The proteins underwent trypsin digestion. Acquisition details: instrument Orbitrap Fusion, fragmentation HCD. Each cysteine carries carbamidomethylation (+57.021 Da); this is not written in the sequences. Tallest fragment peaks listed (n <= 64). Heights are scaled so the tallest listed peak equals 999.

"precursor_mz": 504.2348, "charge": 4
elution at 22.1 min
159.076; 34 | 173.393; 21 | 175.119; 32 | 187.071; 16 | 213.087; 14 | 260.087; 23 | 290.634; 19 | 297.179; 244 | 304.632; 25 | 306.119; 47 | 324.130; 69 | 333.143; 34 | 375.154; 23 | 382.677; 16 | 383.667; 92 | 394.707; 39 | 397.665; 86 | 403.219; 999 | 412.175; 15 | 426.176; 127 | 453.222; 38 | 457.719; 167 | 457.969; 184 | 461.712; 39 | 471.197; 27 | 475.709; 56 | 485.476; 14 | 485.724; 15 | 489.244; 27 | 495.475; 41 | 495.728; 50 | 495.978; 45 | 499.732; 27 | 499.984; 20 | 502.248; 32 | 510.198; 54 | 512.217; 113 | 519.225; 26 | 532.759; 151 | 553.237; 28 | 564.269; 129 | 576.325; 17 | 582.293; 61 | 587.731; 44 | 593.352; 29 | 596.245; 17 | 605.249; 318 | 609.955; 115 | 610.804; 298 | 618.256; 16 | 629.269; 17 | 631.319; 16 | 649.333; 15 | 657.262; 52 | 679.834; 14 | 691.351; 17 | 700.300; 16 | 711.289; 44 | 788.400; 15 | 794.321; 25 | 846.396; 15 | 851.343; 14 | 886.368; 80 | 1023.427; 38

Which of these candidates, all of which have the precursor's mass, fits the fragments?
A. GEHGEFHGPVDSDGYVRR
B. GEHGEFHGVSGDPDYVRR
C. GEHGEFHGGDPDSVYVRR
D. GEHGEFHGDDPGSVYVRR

GEHGEFHGVSGDPDYVRR (B). Compare the matched b and y ions: 18 for A, 24 for B, 18 for C and 18 for D.

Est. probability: 99%
Marked peaks: 159.076 (a2), 175.119 (y1), 187.071 (b2), 213.087 (int DP), 260.087 (int SGD), 297.179 (y4 2+), 306.119 (b3-H2O), 324.130 (b3), 394.707 (y6-NH3 2+), 397.665 (b7 2+), 403.219 (y6 2+), 426.176 (b8 2+), 453.222 (y12 3+), 457.719 (y16 4+), 457.969 (y16 4+ M+1), 471.197 (int HGEF), 475.709 (b9 2+), 489.244 (y8 2+), 499.732 (p-H2O 4+), 499.984 (p-H2O 4+ M+1), 502.248 (y13 3+), 510.198 (b5), 519.225 (b10 2+), 532.759 (y9 2+), 564.269 (y15 3+), 576.325 (y4-NH3), 582.293 (y10 2+), 593.352 (y4), 596.245 (b12-H2O 2+), 605.249 (b12 2+), 609.955 (y16 3+), 610.804 (y11 2+), 629.269 (a6), 631.319 (int PDYVR), 657.262 (b6), 691.351 (y5-NH3), 711.289 (b14 2+), 788.400 (y6-NH3), 794.321 (b7), 851.343 (b8)